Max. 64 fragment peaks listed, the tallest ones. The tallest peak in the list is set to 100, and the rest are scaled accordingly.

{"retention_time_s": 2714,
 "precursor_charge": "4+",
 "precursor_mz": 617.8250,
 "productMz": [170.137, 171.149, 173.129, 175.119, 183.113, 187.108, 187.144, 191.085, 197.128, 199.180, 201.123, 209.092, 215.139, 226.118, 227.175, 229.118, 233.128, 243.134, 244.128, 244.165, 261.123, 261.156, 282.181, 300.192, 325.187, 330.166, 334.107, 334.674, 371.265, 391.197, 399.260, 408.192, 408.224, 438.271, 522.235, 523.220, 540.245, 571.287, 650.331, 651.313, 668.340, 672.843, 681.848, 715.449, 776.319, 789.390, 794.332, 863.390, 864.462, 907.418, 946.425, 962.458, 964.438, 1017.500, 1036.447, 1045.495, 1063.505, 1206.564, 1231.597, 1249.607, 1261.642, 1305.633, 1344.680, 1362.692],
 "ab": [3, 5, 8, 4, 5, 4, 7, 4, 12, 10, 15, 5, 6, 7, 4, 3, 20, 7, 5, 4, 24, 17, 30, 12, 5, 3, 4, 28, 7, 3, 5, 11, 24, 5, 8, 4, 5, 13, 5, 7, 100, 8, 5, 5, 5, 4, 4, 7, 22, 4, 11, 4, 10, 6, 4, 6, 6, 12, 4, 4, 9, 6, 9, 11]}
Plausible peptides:
#1 ISVVGIYRDEETLEPVPYFNK [99%]
Modified residues: none
Calculated monoisotopic mass: 2467.2635 Da
Mass error: +3.0 ppm
Backbone bonds with an ion: 10 of 20
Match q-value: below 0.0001
Protein match: Uracil phosphoribosyltransferase (upp, B6EJU2)
Neutral mass: 2467.271 Da
Order not fixed by the main ion series: I1-S2, G5-E11, L13-E14, P15-V16, N20-K21
Assignments:
ion	m/z
y2	261.16
y3	408.22
y4	571.29
y5	668.34
y5²⁺	334.67
y7	864.46
b2	201.12
b3	300.19
b4	399.26
b11	1261.64
b12	1362.69
b12²⁺	681.85
y2-NH3	244.13
y3-NH3	391.20
y5-NH3	651.31
b2-H2O	183.11
b3-H2O	282.18
b5-H2O	438.27
b12-H2O	1344.68
b12-H2O²⁺	672.84
a2	173.13
a4	371.27
SV internal	187.11
TL-CO internal	187.14
PV internal	197.13
TL internal	215.14
PY-CO internal	233.13
LE internal	243.13
PY internal	261.12
PYF internal	408.19
PYFN internal	522.24

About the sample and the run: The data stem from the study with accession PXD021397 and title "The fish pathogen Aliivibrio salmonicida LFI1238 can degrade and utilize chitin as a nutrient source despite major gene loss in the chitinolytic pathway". Organism(s): Aliivibrio salmonicida LFI1238. Conditions of this sample: strain: LFI1238; medium: minimal medium with 1% beta-chitin as sole carbon source; time: mid-exponential phase. Peptides were generated by digestion with trypsin. Measured on Q Exactive (HCD).